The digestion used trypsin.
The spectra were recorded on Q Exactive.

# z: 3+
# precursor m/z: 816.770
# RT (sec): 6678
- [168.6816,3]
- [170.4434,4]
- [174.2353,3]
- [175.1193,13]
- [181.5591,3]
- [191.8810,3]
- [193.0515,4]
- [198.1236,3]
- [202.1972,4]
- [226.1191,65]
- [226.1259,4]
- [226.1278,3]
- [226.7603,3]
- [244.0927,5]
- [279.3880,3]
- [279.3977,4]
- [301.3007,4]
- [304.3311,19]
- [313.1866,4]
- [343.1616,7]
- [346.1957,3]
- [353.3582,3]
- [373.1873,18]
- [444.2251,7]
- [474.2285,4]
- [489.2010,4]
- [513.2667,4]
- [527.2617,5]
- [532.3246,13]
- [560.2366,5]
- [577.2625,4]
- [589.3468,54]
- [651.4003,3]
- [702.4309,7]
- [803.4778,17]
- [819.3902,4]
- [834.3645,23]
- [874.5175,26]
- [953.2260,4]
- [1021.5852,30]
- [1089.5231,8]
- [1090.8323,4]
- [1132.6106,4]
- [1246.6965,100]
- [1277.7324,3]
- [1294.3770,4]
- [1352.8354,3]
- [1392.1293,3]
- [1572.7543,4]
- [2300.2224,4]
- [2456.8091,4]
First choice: QDVYAEQLAAIPQFATLGPLFR - 0.99
Elemental formula: C114H174N28O32; Calculated mass: 2447.2849 Da; Cleavages seen: 13 of 21; Neutral mass: 2447.288 Da
Annotated peaks:
y1 175.1193
y4 532.3246
y5 589.3468
y6 702.4309
y7 803.4778
y8 874.5175
y9 1021.5852
y11 1246.6965
b2 244.0927
b3 343.1616
b5 577.2625
b7 834.3645
b10 1089.5231
y10-17 1132.6106
b4-17 489.2010
b5-17 560.2366
int(PQ-28) 198.1236
int(PQ) 226.1191
int(QLA) 313.1866
int(PQF) 373.1873
int(PQFA) 444.2251